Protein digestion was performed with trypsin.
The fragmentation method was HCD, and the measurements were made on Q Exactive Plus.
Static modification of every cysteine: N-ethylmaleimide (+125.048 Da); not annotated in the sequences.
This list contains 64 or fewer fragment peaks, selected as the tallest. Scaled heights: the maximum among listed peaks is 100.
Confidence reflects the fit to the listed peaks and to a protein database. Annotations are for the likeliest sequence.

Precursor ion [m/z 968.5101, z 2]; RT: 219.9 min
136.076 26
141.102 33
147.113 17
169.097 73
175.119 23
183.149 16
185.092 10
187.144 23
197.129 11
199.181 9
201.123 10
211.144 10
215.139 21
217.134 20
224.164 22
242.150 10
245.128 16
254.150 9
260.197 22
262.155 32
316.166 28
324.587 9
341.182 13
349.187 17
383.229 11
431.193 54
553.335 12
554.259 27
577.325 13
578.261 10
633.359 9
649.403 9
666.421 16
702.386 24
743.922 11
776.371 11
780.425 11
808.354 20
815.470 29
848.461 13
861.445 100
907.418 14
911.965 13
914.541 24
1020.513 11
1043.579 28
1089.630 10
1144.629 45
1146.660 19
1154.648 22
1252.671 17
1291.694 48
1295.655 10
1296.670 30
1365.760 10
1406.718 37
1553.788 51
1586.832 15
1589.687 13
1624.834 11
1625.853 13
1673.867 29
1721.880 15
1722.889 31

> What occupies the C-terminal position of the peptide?
Residue: lysine (K).

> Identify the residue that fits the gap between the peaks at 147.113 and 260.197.
A gap of 113.084 fits leucine or isoleucine (L/I), residue mass 113.084.

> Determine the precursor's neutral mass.
Evaluating 2 × (m/z − 1.00728) gives 1935.006 Da.

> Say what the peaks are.
147.11 y(1)
260.20 y(2)
702.39 y(5)
815.47 y(6)
914.54 y(7)
1043.58 y(8)
1144.63 y(9)
1291.69 y(10)
1406.72 y(11)
1553.79 y(12)
1624.83 y(13)
1721.88 y(14)
861.45 y(14)^2
911.97 y(15)^2
215.14 b(2)
383.23 b(4)
197.13 b(2)-H2O
187.14 a(2)
316.17 PAF internal
431.19 PAFD internal
578.26 PAFDF internal
1722.89 y(14) isotope

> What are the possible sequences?
1. ITPAFDFTEVICTLLK, high